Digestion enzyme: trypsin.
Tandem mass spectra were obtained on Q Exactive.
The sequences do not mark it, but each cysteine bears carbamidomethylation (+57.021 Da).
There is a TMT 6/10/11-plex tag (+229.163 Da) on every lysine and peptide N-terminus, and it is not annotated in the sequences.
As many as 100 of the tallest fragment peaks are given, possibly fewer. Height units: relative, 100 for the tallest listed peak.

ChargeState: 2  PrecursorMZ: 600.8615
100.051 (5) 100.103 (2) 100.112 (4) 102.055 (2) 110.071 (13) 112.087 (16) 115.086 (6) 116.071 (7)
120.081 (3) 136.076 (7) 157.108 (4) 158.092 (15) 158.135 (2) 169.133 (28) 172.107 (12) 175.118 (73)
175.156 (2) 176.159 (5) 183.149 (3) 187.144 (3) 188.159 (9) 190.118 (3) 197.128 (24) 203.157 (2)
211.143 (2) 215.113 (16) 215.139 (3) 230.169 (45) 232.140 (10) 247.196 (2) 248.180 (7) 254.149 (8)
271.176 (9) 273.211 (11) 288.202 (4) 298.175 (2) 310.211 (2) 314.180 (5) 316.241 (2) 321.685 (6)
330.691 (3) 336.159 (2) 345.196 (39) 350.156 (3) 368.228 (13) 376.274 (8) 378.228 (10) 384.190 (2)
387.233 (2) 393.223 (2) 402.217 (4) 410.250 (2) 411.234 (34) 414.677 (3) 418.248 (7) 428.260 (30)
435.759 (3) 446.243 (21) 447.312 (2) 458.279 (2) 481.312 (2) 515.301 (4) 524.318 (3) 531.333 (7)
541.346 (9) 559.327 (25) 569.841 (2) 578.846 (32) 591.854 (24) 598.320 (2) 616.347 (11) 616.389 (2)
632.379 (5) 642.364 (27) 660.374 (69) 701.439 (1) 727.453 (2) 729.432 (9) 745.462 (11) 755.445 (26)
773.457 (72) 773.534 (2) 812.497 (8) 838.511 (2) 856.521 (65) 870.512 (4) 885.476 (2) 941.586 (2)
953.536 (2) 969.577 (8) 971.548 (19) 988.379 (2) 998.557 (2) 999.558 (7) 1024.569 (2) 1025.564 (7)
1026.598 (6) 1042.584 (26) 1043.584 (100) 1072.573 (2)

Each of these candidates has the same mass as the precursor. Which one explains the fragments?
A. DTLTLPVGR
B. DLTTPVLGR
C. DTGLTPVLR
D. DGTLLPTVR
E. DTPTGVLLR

A, DTLTLPVGR. Matched b and y ions: 14 for A, 11 for B, 7 for C, 7 for D and 6 for E.

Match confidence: very high, 99%
Fragment ions: y(1) = 175.118 | y(2) = 232.140 | y(4) = 428.260 | y(5) = 541.346 | y(5)^2+ = 271.176 | y(8) = 856.521 | b(1) = 345.196 | b(2) = 446.243 | b(3) = 559.327 | b(4) = 660.374 | b(5) = 773.457 | b(6) = 870.512 | b(7) = 969.577 | b(8) = 1026.598 | y(1)-H2O = 157.108 | y(1)-NH3 = 158.092 | y(2)-NH3 = 215.113 | y(3)-NH3 = 314.180 | y(4)-H2O = 410.250 | y(4)-NH3 = 411.234 | y(5)-NH3 = 524.318 | y(8)-H2O = 838.511 | b(4)-H2O = 642.364 | b(5)-H2O = 755.445 | a(2) = 418.248 | a(3) = 531.333 | a(4) = 632.379 | a(5) = 745.462 | a(7) = 941.586 | parent-H2O^2+ = 591.854 | int PV-CO = 169.133 | int LP-CO = 183.149 | int TL-CO = 187.144 | int PV = 197.128 | int LP = 211.143 | int TL = 215.139 | int PVG = 254.149 | int LPV = 310.211 | Imm-R-NH3 = 112.087 | intact tag = 230.169